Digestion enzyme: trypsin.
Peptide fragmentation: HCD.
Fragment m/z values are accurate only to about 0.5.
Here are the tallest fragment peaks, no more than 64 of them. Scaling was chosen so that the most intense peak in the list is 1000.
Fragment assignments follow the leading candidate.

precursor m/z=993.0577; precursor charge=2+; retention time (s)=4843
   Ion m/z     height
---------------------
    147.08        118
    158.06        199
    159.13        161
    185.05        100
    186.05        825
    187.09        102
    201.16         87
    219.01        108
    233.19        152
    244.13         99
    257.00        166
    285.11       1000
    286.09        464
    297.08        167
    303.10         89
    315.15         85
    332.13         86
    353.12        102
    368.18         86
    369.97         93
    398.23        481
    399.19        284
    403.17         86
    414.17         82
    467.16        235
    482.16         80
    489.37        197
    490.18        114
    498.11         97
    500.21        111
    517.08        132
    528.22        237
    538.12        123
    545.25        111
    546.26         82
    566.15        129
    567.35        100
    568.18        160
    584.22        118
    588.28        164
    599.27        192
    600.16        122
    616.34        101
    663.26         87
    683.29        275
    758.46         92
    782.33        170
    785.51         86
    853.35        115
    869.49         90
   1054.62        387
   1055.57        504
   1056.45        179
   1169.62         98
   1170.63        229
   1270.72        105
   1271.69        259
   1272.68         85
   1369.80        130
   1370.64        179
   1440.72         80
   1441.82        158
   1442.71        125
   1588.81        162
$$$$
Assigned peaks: 147.08 (y1), 303.10 (y3), 489.37 (y5), 588.28 (y6), 758.46 (y8), 1054.62 (y11), 1169.62 (y12), 1270.72 (y13), 1369.80 (y14), 1440.72 (y15), 186.05 (b2), 285.11 (b3), 398.23 (b4), 545.25 (b5), 616.34 (b6), 869.49 (y9-NH3), 158.06 (a2)
Call: [+57.0215]-AGVLFAVTDPAQAVVSVGVK - 0.75
Measured neutral mass: 1984.101 Da